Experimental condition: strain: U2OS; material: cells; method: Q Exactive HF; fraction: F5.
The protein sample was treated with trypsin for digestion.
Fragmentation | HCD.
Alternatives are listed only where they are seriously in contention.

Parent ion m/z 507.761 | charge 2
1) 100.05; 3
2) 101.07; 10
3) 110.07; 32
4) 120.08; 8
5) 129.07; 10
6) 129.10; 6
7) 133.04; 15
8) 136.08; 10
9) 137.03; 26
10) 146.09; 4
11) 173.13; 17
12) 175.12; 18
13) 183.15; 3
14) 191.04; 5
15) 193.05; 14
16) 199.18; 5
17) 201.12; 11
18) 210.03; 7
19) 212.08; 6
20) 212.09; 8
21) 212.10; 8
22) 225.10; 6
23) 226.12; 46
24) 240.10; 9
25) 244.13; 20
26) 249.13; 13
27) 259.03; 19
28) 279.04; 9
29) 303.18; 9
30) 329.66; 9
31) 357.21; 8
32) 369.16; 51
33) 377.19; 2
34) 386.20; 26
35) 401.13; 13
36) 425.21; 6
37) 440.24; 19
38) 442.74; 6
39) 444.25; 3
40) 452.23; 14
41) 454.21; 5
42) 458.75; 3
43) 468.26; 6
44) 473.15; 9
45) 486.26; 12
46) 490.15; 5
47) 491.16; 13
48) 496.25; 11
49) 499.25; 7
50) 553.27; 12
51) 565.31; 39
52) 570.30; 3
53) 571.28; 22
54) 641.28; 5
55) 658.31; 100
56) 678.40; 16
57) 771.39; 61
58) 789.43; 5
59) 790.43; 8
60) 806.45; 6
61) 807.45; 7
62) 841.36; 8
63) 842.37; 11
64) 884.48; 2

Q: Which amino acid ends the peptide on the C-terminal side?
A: Arginine, R.

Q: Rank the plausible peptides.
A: (+43.01)-SILSMHQR [0.99]

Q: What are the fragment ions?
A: 101.07 immonium Q | 110.07 immonium H | 173.13 LS-CO internal | 175.12 y1 | 201.12 LS internal | 226.12 b2-H2O | 244.13 b2 | 303.18 y2 | 329.66 y5^2 | 357.21 b3 | 377.19 y6-H2O^2 | 386.20 y6^2 | 440.24 y3 | 442.74 y7^2 | 444.25 b4 | 499.25 p-NH3^2 | 571.28 y4 | 641.28 y5-NH3 | 658.31 y5 | 771.39 y6 | 884.48 y7

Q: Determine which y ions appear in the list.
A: y1, y2, y3, y4, y5, y6 and y7.

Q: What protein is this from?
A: Zinc finger protein 175 (ZNF175, Q9Y473), residues 544 to 551.